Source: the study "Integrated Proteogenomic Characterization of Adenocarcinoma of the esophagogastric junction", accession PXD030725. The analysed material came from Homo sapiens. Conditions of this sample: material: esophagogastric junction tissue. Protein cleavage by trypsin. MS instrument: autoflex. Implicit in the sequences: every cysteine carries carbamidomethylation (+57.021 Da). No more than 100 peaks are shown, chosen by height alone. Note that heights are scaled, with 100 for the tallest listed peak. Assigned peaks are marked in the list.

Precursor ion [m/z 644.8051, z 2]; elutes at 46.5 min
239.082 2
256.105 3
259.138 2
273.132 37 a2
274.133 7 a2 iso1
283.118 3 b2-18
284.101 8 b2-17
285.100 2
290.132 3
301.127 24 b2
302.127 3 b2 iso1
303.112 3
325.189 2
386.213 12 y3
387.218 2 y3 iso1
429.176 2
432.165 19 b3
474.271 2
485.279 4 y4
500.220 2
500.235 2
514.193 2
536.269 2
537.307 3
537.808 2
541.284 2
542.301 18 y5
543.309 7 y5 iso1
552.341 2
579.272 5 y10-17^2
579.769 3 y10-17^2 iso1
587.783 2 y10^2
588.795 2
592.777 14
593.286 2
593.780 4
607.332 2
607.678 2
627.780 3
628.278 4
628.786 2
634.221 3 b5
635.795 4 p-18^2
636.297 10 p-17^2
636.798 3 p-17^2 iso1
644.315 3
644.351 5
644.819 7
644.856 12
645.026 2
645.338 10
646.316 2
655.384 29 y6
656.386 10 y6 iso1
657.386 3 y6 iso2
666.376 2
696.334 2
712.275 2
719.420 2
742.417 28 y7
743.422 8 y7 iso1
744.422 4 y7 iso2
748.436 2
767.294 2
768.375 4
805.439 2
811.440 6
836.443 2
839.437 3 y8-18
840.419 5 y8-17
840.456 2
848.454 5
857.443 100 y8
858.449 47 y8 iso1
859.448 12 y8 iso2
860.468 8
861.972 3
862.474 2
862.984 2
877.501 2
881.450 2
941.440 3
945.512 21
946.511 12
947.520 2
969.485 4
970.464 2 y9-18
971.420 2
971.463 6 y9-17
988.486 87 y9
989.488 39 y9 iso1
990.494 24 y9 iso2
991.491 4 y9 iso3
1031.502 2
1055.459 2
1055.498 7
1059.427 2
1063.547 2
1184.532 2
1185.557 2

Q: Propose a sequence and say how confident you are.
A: NWMN(deam)SLGVNPR
Est. probability: 0.99

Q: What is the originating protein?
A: Plastin-2 (LCP1, P13796), residues 402 to 412.